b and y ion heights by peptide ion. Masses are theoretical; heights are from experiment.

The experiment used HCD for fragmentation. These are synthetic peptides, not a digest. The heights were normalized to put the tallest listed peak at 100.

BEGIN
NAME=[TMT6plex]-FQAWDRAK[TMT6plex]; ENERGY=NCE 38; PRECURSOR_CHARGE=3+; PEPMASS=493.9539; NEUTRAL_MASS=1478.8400
302.211 100% [y3^2]
359.724 5% [y4^2]
376.276 95% [y1]
377.239 21% [b1]
447.313 78% [y2]
452.764 5% [y5^2]
505.297 65% [b2]
517.274 28% [b6^2]
552.312 27% [y7^2]
576.334 81% [b3]
603.414 6% [y3]
762.414 11% [b4]
877.441 32% [b5]
975.557 4% [y6]
END

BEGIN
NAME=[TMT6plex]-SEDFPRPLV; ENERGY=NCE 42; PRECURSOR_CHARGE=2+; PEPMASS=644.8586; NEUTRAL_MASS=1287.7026
118.086 1% [y1]
231.170 9% [y2]
317.202 9% [b1]
328.223 17% [y3]
446.245 10% [b2]
481.251 14% [b6^2]
484.324 3% [y4]
561.272 100% [b3]
581.377 12% [y5]
586.319 2% [b8^2]
708.340 33% [b4]
728.445 48% [y6]
805.393 3% [b5]
843.472 6% [y7]
972.515 3% [y8]
END

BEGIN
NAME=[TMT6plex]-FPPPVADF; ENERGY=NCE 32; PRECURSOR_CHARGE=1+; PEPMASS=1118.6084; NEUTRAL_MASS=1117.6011
166.086 1% [y1]
281.113 1% [y2]
377.239 42% [b1]
474.291 19% [b2]
548.271 14% [y5]
571.344 2% [b3]
645.324 72% [y6]
742.377 100% [y7]
767.465 3% [b5]
838.502 2% [b6]
953.529 3% [b7]
END

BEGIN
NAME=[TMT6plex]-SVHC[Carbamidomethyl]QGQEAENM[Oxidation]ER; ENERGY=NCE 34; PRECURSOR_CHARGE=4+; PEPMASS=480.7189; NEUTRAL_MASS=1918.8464
175.119 11% [y1]
277.168 4% [b3^2]
304.162 11% [y2]
357.184 8% [b4^2]
416.271 8% [b2]
421.213 28% [b5^2]
449.724 54% [b6^2]
451.197 12% [y3]
513.753 93% [b7^2]
553.330 14% [b3]
565.240 39% [y4]
578.274 100% [b8^2]
613.793 23% [b9^2]
694.282 28% [y5]
765.320 12% [y6]
END

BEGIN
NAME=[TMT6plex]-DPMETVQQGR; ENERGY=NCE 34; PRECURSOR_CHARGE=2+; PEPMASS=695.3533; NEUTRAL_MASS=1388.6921
175.119 16% [y1]
232.140 2% [y2]
345.197 100% [b1]
442.250 3% [b2]
488.258 4% [y4]
573.290 3% [b3]
587.326 3% [y5]
688.374 11% [y6]
702.333 12% [b4]
803.381 13% [b5]
817.416 5% [y7]
902.449 11% [b6]
948.457 4% [y8]
1030.508 9% [b7]
1045.510 97% [y9]
1158.566 3% [b8]
1215.588 6% [b9]
END

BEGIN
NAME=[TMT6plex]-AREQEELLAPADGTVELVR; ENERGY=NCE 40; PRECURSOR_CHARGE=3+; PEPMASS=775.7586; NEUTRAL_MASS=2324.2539
175.119 29% [y1]
229.158 2% [b2^2]
274.187 4% [y2]
293.679 3% [b3^2]
301.207 3% [b1]
357.708 3% [b4^2]
387.271 14% [y3]
422.230 18% [b5^2]
457.308 3% [b2]
486.751 100% [b6^2]
516.314 6% [y4]
528.788 3% [y10^2]
543.293 44% [b7^2]
586.351 9% [b3]
599.835 21% [b8^2]
615.382 6% [y5]
635.354 12% [b9^2]
714.410 2% [b4]
716.430 3% [y6]
773.452 48% [y7]
776.912 2% [b12^2]
805.423 2% [b13^2]
843.452 7% [b5]
870.462 2% [y16^2]
888.479 16% [y8]
959.516 18% [y9]
972.495 26% [b6]
1056.568 26% [y10]
1085.579 14% [b7]
1127.605 7% [y11]
1198.663 6% [b8]
1240.690 3% [y12]
1269.700 4% [b9]
END

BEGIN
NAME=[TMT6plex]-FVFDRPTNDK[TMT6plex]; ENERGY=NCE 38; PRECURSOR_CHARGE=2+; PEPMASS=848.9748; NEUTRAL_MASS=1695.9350
376.276 100% [y1]
377.239 35% [b1]
476.307 21% [b2]
480.277 52% [y6^2]
491.303 7% [y2]
605.346 7% [y3]
623.375 14% [b3]
660.859 6% [y9^2]
661.341 30% [b9^2]
738.402 51% [b4]
803.446 47% [y5]
894.503 16% [b5]
959.547 22% [y6]
1321.674 47% [b9]
END

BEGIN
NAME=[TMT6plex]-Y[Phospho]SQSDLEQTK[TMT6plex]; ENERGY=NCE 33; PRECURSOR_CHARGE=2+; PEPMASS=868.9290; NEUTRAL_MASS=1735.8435
376.276 64% [y1]
473.200 45% [b1]
477.323 45% [y2]
560.232 17% [b2]
605.382 48% [y3]
688.290 23% [b3]
734.425 28% [y4]
775.323 9% [b4]
847.509 89% [y5]
890.349 100% [b5]
962.536 13% [y6]
1003.434 17% [b6]
1049.568 18% [y7]
1132.476 30% [b7]
1177.626 7% [y8]
1260.535 16% [b8]
1264.658 23% [y9]
1361.582 2% [b9]
END

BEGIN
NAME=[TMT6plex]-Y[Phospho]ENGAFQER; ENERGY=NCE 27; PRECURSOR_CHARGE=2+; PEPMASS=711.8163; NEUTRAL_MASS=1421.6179
175.119 100% [y1]
304.162 21% [y2]
432.220 23% [y3]
473.200 16% [b1]
579.289 27% [y4]
602.242 30% [b2]
650.326 11% [y5]
707.347 29% [y6]
716.285 25% [b3]
773.307 18% [b4]
821.390 23% [y7]
844.344 44% [b5]
950.433 7% [y8]
991.412 34% [b6]
1119.471 18% [b7]
1248.514 50% [b8]
END

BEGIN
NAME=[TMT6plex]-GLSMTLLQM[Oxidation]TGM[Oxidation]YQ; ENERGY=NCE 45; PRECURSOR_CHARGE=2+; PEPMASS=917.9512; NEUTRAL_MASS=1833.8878
147.076 29% [y1]
287.192 23% [b1]
310.140 18% [y2]
400.276 30% [b2]
487.308 56% [b3]
618.348 56% [b4]
719.396 100% [b5]
832.480 65% [b6]
945.564 23% [b7]
1073.623 6% [b8]
END

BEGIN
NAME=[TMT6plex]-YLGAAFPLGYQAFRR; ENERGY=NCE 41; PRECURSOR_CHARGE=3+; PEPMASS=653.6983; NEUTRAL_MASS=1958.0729
175.119 28% [y1]
331.220 1% [y2]
339.196 2% [y5^2]
393.234 24% [b1]
420.727 2% [y6^2]
449.238 4% [y7^2]
505.780 2% [y8^2]
506.318 13% [b2]
549.326 4% [y4]
554.307 17% [y9^2]
563.339 33% [b3]
627.841 4% [y10^2]
634.376 88% [b4]
663.359 2% [y11^2]
698.878 1% [y12^2]
705.413 100% [b5]
727.389 5% [y13^2]
783.931 7% [y14^2]
840.448 2% [y6]
852.482 38% [b6]
892.988 2% [b14^2]
897.469 9% [y7]
1010.553 4% [y8]
1107.606 12% [y9]
1119.640 1% [b9]
1254.674 2% [y10]
1410.762 2% [b11]
1453.770 1% [y13]
END

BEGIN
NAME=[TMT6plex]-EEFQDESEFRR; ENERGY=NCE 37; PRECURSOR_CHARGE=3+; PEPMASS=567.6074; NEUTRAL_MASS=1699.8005
166.114 2% [y2^2]
175.119 50% [y1]
239.648 41% [y3^2]
304.169 6% [y4^2]
331.220 8% [y2]
347.685 51% [y5^2]
359.213 19% [b1]
412.206 100% [y6^2]
469.720 5% [y7^2]
478.288 6% [y3]
488.255 66% [b2]
533.749 2% [y8^2]
635.324 38% [b3]
671.805 9% [y10^2]
694.363 6% [y5]
763.382 14% [b4]
763.852 13% [b10^2]
823.406 5% [y6]
878.409 48% [b5]
938.433 2% [y7]
1007.452 8% [b6]
1094.484 2% [b7]
1223.526 4% [b8]
1370.595 1% [b9]
END

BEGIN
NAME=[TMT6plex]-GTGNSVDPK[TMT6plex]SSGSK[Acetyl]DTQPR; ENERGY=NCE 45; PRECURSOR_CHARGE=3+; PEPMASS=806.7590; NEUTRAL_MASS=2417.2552
175.119 17% [y1]
272.172 29% [y2]
287.192 18% [b1]
388.239 12% [b2]
400.230 6% [y3]
445.261 11% [b3]
501.278 100% [y4]
559.304 31% [b4]
616.305 9% [y5]
646.336 37% [b5]
731.397 5% [y11^2]
745.404 16% [b6]
779.923 46% [y12^2]
786.410 5% [y6]
860.431 74% [b7]
873.442 5% [y7]
930.464 7% [y8]
1017.496 9% [y9]
1104.528 15% [y10]
END

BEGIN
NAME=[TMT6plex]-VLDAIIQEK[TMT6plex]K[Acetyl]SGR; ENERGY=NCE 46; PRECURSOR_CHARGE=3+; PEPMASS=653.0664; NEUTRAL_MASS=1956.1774
175.119 22% [y1]
232.140 9% [y2]
319.172 11% [y3]
329.239 49% [b1]
423.772 7% [y5^2]
442.323 17% [b2]
488.293 2% [y6^2]
489.278 9% [y4]
552.322 4% [y7^2]
557.350 100% [b3]
608.864 5% [y8^2]
628.387 78% [b4]
665.406 2% [y9^2]
700.925 9% [y10^2]
741.471 35% [b5]
758.438 4% [y11^2]
814.980 3% [y12^2]
846.536 6% [y5]
854.555 7% [b6]
892.040 2% [b12^2]
975.578 5% [y6]
982.613 3% [b7]
1103.637 7% [y7]
1111.656 2% [b8]
1216.721 9% [y8]
1329.805 2% [y9]
1400.842 3% [y10]
1515.869 2% [y11]
1628.953 2% [y12]
END